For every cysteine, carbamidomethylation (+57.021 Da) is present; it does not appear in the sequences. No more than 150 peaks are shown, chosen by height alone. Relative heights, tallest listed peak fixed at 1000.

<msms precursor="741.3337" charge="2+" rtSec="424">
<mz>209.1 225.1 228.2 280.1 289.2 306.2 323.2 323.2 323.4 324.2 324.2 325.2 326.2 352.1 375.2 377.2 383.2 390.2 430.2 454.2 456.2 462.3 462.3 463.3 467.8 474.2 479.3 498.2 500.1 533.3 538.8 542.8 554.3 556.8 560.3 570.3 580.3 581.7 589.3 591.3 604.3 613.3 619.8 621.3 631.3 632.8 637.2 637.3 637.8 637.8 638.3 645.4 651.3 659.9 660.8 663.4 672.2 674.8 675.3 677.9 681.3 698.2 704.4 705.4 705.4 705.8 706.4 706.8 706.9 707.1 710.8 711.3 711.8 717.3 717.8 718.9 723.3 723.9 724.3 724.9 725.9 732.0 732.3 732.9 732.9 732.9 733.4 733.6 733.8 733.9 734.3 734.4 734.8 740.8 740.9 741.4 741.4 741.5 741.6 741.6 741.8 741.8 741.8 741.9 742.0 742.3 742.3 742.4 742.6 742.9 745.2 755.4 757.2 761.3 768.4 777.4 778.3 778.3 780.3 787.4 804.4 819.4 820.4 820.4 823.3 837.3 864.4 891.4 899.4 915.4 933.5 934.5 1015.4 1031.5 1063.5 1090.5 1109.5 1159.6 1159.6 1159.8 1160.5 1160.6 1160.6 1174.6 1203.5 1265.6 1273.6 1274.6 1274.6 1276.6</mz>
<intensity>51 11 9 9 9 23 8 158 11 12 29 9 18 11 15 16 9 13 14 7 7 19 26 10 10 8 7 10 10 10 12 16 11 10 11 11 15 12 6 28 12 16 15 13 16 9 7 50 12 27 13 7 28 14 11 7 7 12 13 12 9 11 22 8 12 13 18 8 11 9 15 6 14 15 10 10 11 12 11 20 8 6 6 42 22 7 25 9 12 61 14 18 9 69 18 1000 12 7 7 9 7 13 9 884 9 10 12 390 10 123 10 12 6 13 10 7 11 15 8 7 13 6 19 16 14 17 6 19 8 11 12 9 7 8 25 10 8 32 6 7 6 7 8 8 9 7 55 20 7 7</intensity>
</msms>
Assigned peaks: y3 = 375.2, y4 = 462.3, y5 = 591.3, y6 = 704.4, y7 = 819.4, y8 = 933.5, y10 = 1159.6, y10++ = 580.3, y11 = 1273.6, y11++ = 637.3, y12++ = 705.8, b2 = 209.1, b3 = 323.2, b6 = 663.4, b7 = 778.3, b8 = 891.4, y8-H2O = 915.4, b3-NH3 = 306.2, b6-H2O = 645.4, b7-NH3 = 761.3, b10-NH3 = 1090.5, b11-H2O = 1203.5, y4 13C = 463.3, y6 13C = 705.4, y11 13C = 1274.6
Possible peptides:
1. AHNPENDLESNNK (confidence 0.99)
PTMs: none
Calculated monoisotopic mass: 1480.6542 Da
Explained intensity: 14%
Cleavages seen: 9 of 12
Order not fixed by the main ion series: P4-E5, N11-K13

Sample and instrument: Sample: Saccharomyces cerevisiae. Sample conditions: strain: BY4741; material: isolated vacuoles; genotype: vps35 deletion; time: stationary phase. Peptides were generated by digestion with trypsin. Fragment masses are of low resolution, good to about 0.5 m/z.